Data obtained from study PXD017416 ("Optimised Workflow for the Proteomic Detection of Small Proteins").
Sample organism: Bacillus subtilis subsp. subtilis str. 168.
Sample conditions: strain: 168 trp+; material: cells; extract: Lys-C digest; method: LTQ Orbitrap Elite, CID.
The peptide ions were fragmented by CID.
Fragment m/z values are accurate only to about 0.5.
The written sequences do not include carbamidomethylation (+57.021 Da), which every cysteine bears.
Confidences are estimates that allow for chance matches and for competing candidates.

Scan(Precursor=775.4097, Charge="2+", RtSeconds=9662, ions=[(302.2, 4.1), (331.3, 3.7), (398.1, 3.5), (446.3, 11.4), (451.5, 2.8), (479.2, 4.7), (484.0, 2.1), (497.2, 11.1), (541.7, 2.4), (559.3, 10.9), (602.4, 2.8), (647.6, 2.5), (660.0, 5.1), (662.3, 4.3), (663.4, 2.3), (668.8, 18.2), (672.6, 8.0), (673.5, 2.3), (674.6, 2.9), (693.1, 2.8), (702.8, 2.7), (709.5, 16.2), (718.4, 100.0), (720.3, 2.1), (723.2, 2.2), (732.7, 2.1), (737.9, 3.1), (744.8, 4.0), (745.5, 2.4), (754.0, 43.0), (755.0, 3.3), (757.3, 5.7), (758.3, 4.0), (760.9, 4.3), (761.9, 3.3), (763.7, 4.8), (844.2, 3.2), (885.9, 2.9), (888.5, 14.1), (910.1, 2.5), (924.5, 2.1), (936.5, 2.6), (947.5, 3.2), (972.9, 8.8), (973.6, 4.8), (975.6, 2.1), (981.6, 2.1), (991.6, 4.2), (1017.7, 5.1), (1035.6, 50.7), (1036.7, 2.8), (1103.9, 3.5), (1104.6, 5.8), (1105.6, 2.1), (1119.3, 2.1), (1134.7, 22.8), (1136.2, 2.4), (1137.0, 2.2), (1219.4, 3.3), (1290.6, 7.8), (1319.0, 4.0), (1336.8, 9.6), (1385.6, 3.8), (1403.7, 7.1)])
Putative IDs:
1. [Carbamyl]-AVDSVFDTILDALK | fair
Annotation:
331.3 → y3
446.3 → y4
559.3 → y5
672.6 → y6
888.5 → y8
1035.6 → y9
1134.7 → y10
1336.8 → y12
668.8 → y12²⁺
718.4 → y13²⁺
662.3 → b6
991.6 → b9
1104.6 → b10
1290.6 → b12
1403.7 → b13
1017.7 → y9-H2O
709.5 → y13-H2O²⁺
497.2 → b5-H2O
663.4 → b6+i
673.5 → y6+i
1036.7 → y9+i
1105.6 → b10+i